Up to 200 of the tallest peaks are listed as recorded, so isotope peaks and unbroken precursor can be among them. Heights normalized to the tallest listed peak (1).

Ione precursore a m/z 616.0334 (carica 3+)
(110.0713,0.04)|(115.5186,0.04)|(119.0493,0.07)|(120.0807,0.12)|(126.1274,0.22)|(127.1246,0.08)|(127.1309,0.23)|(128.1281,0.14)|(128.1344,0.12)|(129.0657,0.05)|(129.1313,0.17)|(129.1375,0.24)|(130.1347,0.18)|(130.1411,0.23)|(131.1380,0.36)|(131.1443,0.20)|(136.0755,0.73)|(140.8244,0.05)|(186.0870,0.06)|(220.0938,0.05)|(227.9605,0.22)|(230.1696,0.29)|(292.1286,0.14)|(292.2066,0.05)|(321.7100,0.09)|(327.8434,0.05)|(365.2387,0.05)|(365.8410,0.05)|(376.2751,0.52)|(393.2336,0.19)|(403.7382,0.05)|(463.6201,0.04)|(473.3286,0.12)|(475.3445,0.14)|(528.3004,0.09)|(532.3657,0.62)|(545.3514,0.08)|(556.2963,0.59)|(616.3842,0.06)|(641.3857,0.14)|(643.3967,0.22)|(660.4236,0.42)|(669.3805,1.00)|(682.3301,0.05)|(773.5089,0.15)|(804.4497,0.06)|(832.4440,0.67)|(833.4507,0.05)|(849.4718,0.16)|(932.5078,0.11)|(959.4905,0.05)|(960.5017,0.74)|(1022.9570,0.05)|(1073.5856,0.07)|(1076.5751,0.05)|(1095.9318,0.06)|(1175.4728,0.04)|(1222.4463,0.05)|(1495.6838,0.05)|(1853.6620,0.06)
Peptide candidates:
* [TMT6plex]-YYIYQIIQGVK[TMT6plex] [0.99]
Mods: a TMT 6/10/11-plex tag on the N-terminus and a TMT 6/10/11-plex tag on K11
Mass error: -1.2 ppm
Matched intensity: 83%
Source protein: Serine/threonine-protein kinase polo (polo, P52304)
Location: 127-137
Organism: Drosophila melanogaster
Measured neutral mass: 1845.078 Da
Fragment ions: 126.13 -> tag reporter, 127.12 -> tag reporter, 127.13 -> tag reporter, 128.13 -> tag reporter, 128.13 -> tag reporter, 129.13 -> tag reporter, 129.14 -> tag reporter, 130.13 -> tag reporter, 130.14 -> tag reporter, 131.14 -> tag reporter, 131.14 -> tag reporter, 136.08 -> Imm-Y, 186.09 -> int. QG, 230.17 -> cleaved tag, 292.13 -> int. YQ, 365.24 -> a1, 376.28 -> y1, 393.23 -> b1, 475.34 -> y2, 528.30 -> a2, 532.37 -> y3, 556.30 -> b2, 641.39 -> a3, 643.40 -> y4-NH3, 660.42 -> y4, 669.38 -> b3, 773.51 -> y5, 804.45 -> a4, 832.44 -> b4, 833.45 -> b4 isotope, 932.51 -> a5, 960.50 -> b5, 1073.59 -> b6

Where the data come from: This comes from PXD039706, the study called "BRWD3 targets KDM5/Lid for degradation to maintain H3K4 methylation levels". The sample was prepared from Drosophila melanogaster. Conditions of this sample: material: embryos; time: 18-24 h after egg laying; extract: anti-HA immunoprecipitation; mixed conditions: BRWD3-HA IP and Oregon-R control IP, 3 replicates each. Proteolytic enzyme: trypsin. Run on Orbitrap Fusion, fragmented with HCD.